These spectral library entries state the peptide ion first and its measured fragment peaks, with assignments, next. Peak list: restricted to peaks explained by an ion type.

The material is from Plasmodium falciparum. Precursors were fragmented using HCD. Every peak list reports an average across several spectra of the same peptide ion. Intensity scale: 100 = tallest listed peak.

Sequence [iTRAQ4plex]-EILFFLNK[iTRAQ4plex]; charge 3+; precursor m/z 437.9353
<peaks>
102.0555; 2 [E immonium]
145.1086; 17 [intact tag]
246.1580; 9 [a1]
274.1530; 46 [b1]
291.2161; 56 [y1]
359.2426; 12 [a2]
387.2376; 71 [b2]
388.2341; 35 [y2-NH3]
472.3273; 19 [a3]
500.3225; 100 [b3]
518.3447; 29 [y3]
619.3962; 15 [a4]
647.3918; 30 [b4]
794.4628; 2 [b5]
</peaks>
Posterior probability: 98%

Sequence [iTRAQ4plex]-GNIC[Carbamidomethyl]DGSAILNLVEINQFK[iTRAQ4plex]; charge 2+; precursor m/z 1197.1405
<peaks>
145.1079; 34 [intact tag]
228.1345; 18 [int(NI)]
272.1611; 12 [int(SAI)]
291.2157; 81 [y1]
316.1746; 79 [b2]
341.2193; 11 [int(ILN)]
401.2638; 54 [a3]
429.2590; 84 [b3]
438.2843; 56 [y2]
548.3330; 10 [y3-H2O]
549.3163; 22 [y3-NH3]
561.2969; 12 [a4]
566.3425; 15 [y3]
589.2888; 19 [b4]
663.3608; 10 [y4-NH3]
680.3862; 69 [y4]
704.3169; 100 [b5]
761.3379; 22 [b6]
793.4714; 38 [y5]
820.3753; 10 [a7]
830.3601; 19 [b7-H2O]
848.3708; 42 [b7]
891.4115; 12 [a8]
901.3971; 33 [b8-H2O]
905.4935; 15 [y6-NH3]
919.4073; 69 [b8]
922.5135; 55 [y6]
1021.5876; 31 [y7]
1032.4912; 52 [b9]
1134.6674; 10 [y8]
1145.5765; 21 [b10]
1188.6357; 23 [parent-NH3^2]
1248.7076; 21 [y9]
1259.6241; 16 [b11]
1361.7966; 23 [y10]
1372.7150; 11 [b12]
</peaks>
Posterior probability: 99%